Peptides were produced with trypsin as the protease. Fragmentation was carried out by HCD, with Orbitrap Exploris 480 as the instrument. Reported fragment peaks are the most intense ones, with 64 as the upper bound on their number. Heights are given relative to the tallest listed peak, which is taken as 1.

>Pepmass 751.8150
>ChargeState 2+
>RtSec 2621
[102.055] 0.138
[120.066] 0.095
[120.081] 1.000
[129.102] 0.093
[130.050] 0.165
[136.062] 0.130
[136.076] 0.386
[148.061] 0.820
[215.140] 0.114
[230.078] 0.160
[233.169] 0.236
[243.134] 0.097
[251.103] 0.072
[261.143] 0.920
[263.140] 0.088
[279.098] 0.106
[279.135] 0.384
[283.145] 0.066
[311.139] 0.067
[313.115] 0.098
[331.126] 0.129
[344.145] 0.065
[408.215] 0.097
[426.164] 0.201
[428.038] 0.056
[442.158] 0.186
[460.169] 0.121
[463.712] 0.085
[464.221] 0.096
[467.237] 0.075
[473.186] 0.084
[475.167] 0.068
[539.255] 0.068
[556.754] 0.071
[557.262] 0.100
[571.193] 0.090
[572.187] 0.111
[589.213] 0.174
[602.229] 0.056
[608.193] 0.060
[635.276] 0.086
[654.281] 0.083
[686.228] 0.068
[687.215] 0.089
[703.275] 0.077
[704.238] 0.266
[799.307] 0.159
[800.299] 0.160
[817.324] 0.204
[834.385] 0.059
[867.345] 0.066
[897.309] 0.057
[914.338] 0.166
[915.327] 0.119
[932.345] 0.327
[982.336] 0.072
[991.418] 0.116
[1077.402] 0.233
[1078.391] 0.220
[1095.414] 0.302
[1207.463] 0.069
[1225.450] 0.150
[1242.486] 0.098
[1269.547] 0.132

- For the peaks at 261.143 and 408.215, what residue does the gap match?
  A gap of 147.072 fits phenylalanine (F), residue mass 147.068.

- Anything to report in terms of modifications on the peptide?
  No, none to report.

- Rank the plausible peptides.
  DNTEEDIDYFLE
ID confidence: 99%
Competing matches: none in contention

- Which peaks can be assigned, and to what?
  * 148.061 = y1 +E
* 261.143 = y2 +L
* 408.215 = y3 +F
* 230.078 = b2 +DN
* 331.126 = b3 +T
* 460.169 = b4 +E
* 589.213 = b5 +E
* 704.238 = b6 +D
* 817.324 = b7 +I
* 932.345 = b8 +D
* 1095.414 = b9 +Y
* 1242.486 = b10 +F
* 130.050 = y1-H2O
* 243.134 = y2-H2O
* 313.115 = b3-H2O
* 442.158 = b4-H2O
* 572.187 = b5-NH3
* 686.228 = b6-H2O
* 687.215 = b6-NH3
* 799.307 = b7-H2O
* 800.299 = b7-NH3
* 914.338 = b8-H2O
* 915.327 = b8-NH3
* 1077.402 = b9-H2O
* 1078.391 = b9-NH3
* 1225.450 = b10-NH3
* 251.103 = DY-CO internal
* 279.098 = DY internal
* 283.145 = YF-CO internal
* 311.139 = YF internal
* 344.145 = DID internal
* 426.164 = DYF internal
* 473.186 = EDID internal
* 475.167 = TEED internal
* 539.255 = IDYF internal
* 102.055 = imm E
* 120.081 = imm F
* 136.076 = imm Y

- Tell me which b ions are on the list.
  b2, b3, b4, b5, b6, b7, b8, b9 and b10.

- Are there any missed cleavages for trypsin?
  There are none.

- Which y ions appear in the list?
  y1, y2 and y3.

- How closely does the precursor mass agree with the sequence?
  m/z (calc) = 751.8121; error = +3.9 ppm.